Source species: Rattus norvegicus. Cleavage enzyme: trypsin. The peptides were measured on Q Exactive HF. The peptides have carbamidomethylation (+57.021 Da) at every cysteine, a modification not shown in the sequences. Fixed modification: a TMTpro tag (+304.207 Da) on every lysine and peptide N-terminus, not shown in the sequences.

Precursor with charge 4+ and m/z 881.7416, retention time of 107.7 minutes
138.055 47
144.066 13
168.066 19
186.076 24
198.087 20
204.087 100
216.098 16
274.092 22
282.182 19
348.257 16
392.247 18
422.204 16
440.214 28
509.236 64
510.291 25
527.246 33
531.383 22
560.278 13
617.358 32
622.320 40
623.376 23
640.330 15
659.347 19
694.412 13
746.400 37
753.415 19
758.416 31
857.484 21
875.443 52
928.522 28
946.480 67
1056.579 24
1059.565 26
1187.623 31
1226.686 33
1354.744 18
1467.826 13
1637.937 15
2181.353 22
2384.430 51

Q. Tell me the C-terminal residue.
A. R, arginine.

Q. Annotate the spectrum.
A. y4 = 560.278, y5 = 659.347, y6 = 758.416, y7 = 857.484, y8 = 928.522, y9 = 1056.579, y11 = 1226.686, y12 = 1354.744, y13 = 1467.826, y15 = 1637.937, b1 = 392.247, b3 = 617.358, b4 = 746.400, b5 = 875.443, b6 = 946.480, b7 = 1059.565, b8 = 1187.623

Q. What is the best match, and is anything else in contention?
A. SPQEEALQPLVNLYGLLQGLQAVVVQQER [0.99]

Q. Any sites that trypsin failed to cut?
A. No, none.

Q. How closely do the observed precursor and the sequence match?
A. The error is +0.1 ppm relative to the theoretical m/z of 881.7415.